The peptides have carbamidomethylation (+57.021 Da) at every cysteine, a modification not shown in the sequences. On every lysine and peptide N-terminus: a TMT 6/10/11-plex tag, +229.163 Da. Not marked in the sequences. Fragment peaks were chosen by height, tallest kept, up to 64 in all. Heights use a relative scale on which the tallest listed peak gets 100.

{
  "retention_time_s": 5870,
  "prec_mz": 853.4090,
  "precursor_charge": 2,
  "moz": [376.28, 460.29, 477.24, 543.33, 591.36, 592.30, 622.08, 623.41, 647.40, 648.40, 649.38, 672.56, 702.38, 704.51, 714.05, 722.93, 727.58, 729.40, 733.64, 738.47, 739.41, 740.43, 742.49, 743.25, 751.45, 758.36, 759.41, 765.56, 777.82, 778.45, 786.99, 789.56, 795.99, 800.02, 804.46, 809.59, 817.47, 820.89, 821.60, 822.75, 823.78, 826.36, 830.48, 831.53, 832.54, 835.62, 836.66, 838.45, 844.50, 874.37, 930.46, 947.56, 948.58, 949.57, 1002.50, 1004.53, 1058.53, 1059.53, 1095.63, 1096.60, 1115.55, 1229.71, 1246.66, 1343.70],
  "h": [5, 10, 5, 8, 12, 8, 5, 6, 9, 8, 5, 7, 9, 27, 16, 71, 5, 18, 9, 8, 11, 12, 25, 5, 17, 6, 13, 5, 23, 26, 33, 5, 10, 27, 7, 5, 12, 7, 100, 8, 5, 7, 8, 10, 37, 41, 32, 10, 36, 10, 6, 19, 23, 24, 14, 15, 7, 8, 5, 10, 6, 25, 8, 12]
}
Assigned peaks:
y5 477.24
y7 702.38
y8 759.41
y9 874.37
y10 1002.50
y11 1115.55
y12 1246.66
b2 460.29
b3 591.36
b4 704.51
b5 832.54
b6 947.56
b7 1004.53
b9 1229.71
b10 1343.70
b6-NH3 930.46
a5 804.46
p-H2O++ 844.50
Best candidate: MVMIQDGPQNTGAD [confident, 99%]
Modifications: only the fixed ones
Formula: C67[13C]4H117N18[15N]O25S2
Mass error: +1.2 ppm
Bond coverage: 8 of 13
Protein: Far upstream element-binding protein 1 (FUBP1, Q96AE4)
Precursor neutral mass: 1704.803 Da
Peptide ends: one end was not made by the enzyme

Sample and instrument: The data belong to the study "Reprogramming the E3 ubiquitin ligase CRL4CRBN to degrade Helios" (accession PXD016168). The origin of the sample is Homo sapiens. The sample: run type: fraction series; strain: Jurkat; material: cells; health: T-cell acute lymphoblastic leukemia cell line; time: 4 hours; tmt channels: vehicle (DMSO) x3, ALV1 1 µM, ALV2 1 µM; fraction: 12. Proteins were cut into peptides with trypsin. The mass spectrometer used was Orbitrap Fusion Lumos, with CID as the fragmentation method. Fragment m/z values are accurate only to about 0.5.